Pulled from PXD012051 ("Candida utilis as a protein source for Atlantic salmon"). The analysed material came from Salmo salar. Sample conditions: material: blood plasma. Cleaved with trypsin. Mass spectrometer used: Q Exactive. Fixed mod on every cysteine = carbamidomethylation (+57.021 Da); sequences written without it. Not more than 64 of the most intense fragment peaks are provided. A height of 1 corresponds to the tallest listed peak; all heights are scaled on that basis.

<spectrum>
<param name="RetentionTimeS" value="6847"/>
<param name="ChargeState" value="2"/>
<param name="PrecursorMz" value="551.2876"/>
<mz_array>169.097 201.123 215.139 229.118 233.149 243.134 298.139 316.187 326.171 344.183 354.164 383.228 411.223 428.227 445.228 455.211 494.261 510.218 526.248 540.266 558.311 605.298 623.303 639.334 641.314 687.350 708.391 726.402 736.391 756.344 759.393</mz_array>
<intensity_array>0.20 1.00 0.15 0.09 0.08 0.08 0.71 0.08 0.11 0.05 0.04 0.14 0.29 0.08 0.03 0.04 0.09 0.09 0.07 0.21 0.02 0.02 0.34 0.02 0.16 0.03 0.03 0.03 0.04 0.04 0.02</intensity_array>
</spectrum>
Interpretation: DIPAEIETLT
Reliability: 99%
PTMs: none
Chemical formula: C48H80N10O19
Theoretical neutral mass: 1100.5601 Da
Protein match: Type-4 ice-structuring protein LS-12 (AFP4, B5XDA4)
Location: 26-35
Organism: Salmo salar
Neutral mass: 1100.561 Da
Peptide ends: one end was not made by the enzyme
Identified fragments:
201.123,a2
215.139,y2-H2O
229.118,b2
233.149,y2
298.139,int PAE
316.187,y3-H2O
326.171,b3
344.183,int IET
411.223,int IPAE
445.228,y4-H2O
526.248,b5
540.266,int PAEIE
558.311,y5-H2O
639.334,b6
641.314,int PAEIET
687.350,y6-H2O